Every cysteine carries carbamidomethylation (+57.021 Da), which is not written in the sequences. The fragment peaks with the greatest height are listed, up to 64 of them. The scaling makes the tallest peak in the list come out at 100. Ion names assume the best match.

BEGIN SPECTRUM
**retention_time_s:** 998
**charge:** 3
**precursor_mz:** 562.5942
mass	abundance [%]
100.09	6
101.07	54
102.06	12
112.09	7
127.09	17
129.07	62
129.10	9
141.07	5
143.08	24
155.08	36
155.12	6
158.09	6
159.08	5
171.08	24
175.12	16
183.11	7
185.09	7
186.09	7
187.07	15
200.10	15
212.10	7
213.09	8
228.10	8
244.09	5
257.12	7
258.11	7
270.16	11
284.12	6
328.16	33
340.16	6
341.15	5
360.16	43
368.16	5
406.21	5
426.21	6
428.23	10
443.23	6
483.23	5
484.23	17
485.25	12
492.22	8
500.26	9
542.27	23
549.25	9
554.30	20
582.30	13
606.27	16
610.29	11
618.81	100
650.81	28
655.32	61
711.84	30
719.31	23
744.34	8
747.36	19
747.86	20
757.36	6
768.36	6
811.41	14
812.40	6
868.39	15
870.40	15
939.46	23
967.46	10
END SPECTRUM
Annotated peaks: y1 +R at 175.12 | y4 +P(ox)GM(ox) at 492.22 | y5 +G at 549.25 | y6 +G at 606.27 | y7 +P(ox) at 719.31 | y7++ at 360.16 | y13++ at 650.81 | b2 +GA at 129.07 | b3 +A at 200.10 | b4 +G at 257.12 | b10 at 868.39 | b11 +V at 967.46 | b11++ at 484.23 | y1-NH3 at 158.09 | y4-CH4SO at 428.23 | y5-CH4SO at 485.25 | y6-CH4SO at 542.27 | y7-CH4SO at 655.32 | y7-CH4SO++ at 328.16 | y13-CH4SO++ at 618.81 | b5-H2O at 368.16 | b8-NH3++ at 340.16 | a2 at 101.07 | a11 at 939.46 | internal-P(ox)GG at 228.10 | internal-AGE at 258.11 | internal-GEP at 284.12 | internal-GEPG at 341.15 | internal-PGRD at 426.21 | internal-PGRDG at 483.23 | internal-PGRDGV at 582.30 | Imm-E at 102.06 | Imm-R-NH3 at 112.09
Interpretation: GAAGEPGRDGVP(ox)GGP(ox)GM(ox)R - leaning, 75%
Precursor neutral mass: 1684.761 Da

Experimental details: Derived from Homo sapiens. Recorded for this sample: material: Dupuytren's cord explant tissue; clinical group: Dupuytren's disease. Peptides were generated by digestion with trypsin. The instrument in this experiment was Q Exactive.